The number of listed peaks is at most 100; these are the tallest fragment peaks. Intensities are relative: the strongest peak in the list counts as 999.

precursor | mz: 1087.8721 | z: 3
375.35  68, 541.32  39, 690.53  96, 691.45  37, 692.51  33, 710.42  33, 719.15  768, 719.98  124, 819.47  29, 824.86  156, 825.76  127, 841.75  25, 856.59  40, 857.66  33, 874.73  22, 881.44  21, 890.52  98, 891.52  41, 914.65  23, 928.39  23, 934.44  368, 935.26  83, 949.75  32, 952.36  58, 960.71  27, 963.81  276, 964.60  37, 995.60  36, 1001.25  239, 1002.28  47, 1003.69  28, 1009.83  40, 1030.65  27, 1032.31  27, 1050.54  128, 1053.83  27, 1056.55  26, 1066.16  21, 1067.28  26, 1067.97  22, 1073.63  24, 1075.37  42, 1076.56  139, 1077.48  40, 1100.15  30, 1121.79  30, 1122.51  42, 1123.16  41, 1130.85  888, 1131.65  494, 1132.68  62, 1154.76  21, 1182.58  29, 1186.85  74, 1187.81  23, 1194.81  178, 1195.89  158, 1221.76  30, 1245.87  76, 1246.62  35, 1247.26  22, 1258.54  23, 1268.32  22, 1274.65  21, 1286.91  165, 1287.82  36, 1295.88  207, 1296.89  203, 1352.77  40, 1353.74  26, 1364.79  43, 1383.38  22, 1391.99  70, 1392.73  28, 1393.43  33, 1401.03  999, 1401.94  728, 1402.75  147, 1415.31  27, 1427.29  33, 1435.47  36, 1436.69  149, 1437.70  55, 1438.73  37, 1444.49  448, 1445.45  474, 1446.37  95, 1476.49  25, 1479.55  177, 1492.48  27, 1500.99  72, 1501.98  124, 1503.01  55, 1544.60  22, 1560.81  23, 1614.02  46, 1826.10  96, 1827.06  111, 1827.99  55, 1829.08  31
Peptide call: NFLSPITTKPWGSAIPDFRNEAEPSAEMR
Match probability: 99%
Lower-ranked matches: none in contention
Chemical formula: C145H221N39O45S
Error: +0.6 ppm
Matched intensity: 49%
Bonds covered: 12 of 28
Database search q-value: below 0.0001
Measured neutral mass: 3260.594 Da
Assignments: b3 = 375.35, y6 = 690.53, y6 M+1 = 691.45, y12 2+ = 719.15, y7 = 819.47, y14 2+ = 824.86, y15 2+ = 881.44, y8 = 890.52, y8 M+1 = 891.52, y25 3+ = 934.44, y17 2+ = 960.71, y27 3+ or y9-H2O = 1001.25, y20 2+ = 1130.85, b21 2+ = 1186.85, y21 2+ = 1194.81, b23 2+ or y23-H2O 2+ = 1286.91, y23 2+ = 1295.88, y25 2+ = 1401.03, y12 = 1436.69, y12 M+1 = 1437.70, y26 2+ = 1444.49, b15 = 1614.02, b17 = 1826.10, b17 M+1 = 1827.06

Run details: Species in the dataset: Bathymodiolus thermophilus and Bathymodiolus azoricus. The sample: material: gill tissue. Protein cleavage by trypsin. The fragment scans are low resolution (about ±0.5 m/z).